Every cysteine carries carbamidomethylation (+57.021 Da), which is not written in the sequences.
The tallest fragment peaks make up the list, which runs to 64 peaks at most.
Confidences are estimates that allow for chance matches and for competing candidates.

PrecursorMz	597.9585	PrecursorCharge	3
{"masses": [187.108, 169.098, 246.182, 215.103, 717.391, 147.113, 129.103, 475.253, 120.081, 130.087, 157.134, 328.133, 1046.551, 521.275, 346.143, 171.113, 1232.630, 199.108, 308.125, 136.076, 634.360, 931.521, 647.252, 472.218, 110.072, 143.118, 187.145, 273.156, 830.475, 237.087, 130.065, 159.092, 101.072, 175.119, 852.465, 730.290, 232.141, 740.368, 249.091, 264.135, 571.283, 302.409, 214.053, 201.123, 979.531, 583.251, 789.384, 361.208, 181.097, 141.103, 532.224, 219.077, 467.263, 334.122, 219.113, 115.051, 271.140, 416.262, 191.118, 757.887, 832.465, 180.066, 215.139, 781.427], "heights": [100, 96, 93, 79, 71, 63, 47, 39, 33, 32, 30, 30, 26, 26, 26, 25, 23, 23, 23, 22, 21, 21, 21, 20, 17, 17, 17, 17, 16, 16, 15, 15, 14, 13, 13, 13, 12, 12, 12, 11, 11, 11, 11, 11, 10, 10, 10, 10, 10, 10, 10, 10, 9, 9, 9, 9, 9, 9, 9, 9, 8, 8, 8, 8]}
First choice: VDPTM[Oxidation]WDTIK[GG]NDVK
Posterior probability: 99%
Mods: oxidation on M5 and a diglycine remnant of ubiquitin on K10; Chemical formula: C77H122N20O27S; Backbone bonds with an ion: 10 of 13; Protein: Protein mono-ADP-ribosyltransferase PARP14 (PARP14, Q460N5); Residues: 405-418; Protein's organism: Homo sapiens; Order not fixed by the main ion series: V1-D2, P3-M5
Labelled peaks:
129.103,y1-18
130.087,y1-17
147.113,y1
159.092,imm. W
171.113,internal PT-28
181.097,internal PT-18
187.108,a2
187.145,internal TI-28
199.108,internal PT
215.103,b2
215.139,internal TI
246.182,y2
249.091,internal TM[Oxidation]
328.133,internal PTM[Oxidation]-18
334.122,internal M[Oxidation]W
346.143,internal PTM[Oxidation]
361.208,y3
472.218,internal K[GG]ND
475.253,y4
532.224,internal PTM[Oxidation]W
571.283,internal K[GG]NDV
647.252,internal PTM[Oxidation]WD
717.391,y5
789.384,y12^2
830.475,y6
931.521,y7
1046.551,y8
1232.630,y9

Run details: Sample species: Homo sapiens. Recorded for this sample: strain: U2OS; material: cells; treatment: MG132 (proteasome inhibitor); dose: 10 µM; time: 4 h; medium: DMEM with 10% fetal bovine serum; extract: diGly (K-ε-GG) antibody enrichment; fraction: pool P2. Proteolysis: trypsin. Fragment spectra were generated by HCD and measured on Q Exactive.